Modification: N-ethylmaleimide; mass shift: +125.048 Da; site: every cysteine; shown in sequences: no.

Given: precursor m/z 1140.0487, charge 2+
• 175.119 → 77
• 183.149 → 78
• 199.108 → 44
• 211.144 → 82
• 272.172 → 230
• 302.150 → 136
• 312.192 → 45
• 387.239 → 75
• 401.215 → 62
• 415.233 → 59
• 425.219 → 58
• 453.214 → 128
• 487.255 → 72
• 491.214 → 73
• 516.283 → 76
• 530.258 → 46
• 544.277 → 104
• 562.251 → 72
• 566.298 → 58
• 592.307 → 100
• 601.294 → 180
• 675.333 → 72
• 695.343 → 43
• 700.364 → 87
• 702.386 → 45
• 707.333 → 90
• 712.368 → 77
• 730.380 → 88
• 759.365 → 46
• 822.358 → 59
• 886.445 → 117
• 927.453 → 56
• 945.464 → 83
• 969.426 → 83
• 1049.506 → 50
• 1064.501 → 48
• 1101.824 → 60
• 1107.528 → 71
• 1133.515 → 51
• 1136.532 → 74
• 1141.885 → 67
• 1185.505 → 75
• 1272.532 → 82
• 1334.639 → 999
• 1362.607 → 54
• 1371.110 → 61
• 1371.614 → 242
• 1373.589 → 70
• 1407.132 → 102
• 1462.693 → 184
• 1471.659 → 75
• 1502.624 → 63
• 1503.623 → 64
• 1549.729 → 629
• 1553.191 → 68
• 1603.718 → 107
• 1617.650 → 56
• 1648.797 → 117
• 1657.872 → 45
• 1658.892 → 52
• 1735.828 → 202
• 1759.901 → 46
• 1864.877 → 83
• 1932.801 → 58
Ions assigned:
ion	m/z
y(1) +R	175.119
y(2) +P	272.172
y(3) +E	401.215
y(4) +E	530.258
y(5) +A	601.294
y(6) +V	700.364
y(7) +W	886.445
y(8) +Y	1049.506
y(9) +S	1136.532
y(11) +PT	1334.639
y(12) +Q	1462.693
y(13) +S	1549.729
y(14) +V	1648.797
y(15) +S	1735.828
y(16) +E	1864.877
b(3) +GPF	302.150
b(4) +L	415.233
b(5) +E	544.277
b(7) +SV	730.380
b(9) +SQ	945.464
b(7)-18	712.368
b(9)-18	927.453
a(4)	387.239
a(5)	516.283
a(7)	702.386
int. PT	199.108
int. PFLE	487.255
Possible sequences:
1. GPFLESVSQPTSYWVAEEPR [0.99]
Modifications: none | Calculated monoisotopic mass: 2278.0906 Da | Precursor error: -3.4 ppm | Matched intensity: 60% | Backbone bonds with an ion: 16 of 19 | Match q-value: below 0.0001 | Protein's organism: Drosophila melanogaster | Order not shown by the fragments: G1-F3, P10-T11

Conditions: Source species: Drosophila melanogaster. Sample details: strain: S2R+; material: cells; genotype: control knockdown (lacZ dsRNA). The digestion used trypsin. For these measurements the instrument was Q Exactive Plus and fragmentation was done by HCD.